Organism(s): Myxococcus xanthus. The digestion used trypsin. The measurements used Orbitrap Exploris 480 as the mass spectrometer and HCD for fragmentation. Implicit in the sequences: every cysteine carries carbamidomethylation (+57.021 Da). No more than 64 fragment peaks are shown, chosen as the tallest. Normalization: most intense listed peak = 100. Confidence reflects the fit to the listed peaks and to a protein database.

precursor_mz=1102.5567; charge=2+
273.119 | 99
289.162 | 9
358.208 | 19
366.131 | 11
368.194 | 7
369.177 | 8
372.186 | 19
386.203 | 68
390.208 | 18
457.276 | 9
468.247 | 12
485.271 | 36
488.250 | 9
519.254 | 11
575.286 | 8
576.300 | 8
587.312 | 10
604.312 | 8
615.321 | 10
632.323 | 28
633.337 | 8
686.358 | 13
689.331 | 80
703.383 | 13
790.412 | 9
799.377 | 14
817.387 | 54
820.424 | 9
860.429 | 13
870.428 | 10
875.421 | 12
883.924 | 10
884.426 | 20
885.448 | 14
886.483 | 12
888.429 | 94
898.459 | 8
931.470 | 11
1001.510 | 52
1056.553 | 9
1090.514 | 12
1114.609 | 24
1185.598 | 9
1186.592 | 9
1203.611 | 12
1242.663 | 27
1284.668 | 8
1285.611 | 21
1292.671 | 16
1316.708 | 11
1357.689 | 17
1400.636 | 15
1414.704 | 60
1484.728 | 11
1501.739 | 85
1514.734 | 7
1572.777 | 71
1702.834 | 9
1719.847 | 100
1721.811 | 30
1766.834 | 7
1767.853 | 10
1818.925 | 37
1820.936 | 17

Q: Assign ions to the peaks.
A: 289.162: y2 +NR, 390.208: y3 +T, 575.286: y5 +GQ, 632.323: y6 +G, 689.331: y7 +G, 817.387: y8 +Q, 888.429: y9 +A, 1001.510: y10 +L, 1114.609: y11 +L, 1242.663: y12 +Q, 1357.689: y13 +D, 1414.704: y14 +G, 1501.739: y15 +S, 1719.847: y17 +FA, 860.429: y17^2+, 1818.925: y18 +V, 273.119: b3 +SNA, 386.203: b4 +I, 485.271: b5 +V, 703.383: b7 +FA, 790.412: b8 +S, 1090.514: b11 +GDQ, 1203.611: b12 +L, 1316.708: b13 +L, 1572.777: b16 +AQG, 799.377: y8-H2O, 870.428: y9-H2O, 1484.728: y15-NH3, 1702.834: y17-NH3, 368.194: b4-H2O, 369.177: b4-NH3, 468.247: b5-NH3, 615.321: b6-NH3, 686.358: b7-NH3, 1185.598: b12-H2O, 1186.592: b12-NH3, 358.208: a4, 457.276: a5

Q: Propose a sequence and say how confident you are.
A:
* SNAIVFASGDQLLAQGGGQTNR (high)

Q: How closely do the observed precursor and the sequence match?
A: The calculated m/z comes out at 1102.5564, for an error of +0.3 ppm.

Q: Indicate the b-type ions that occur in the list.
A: b3, b4, b5, b7, b8, b11, b12, b13 and b16.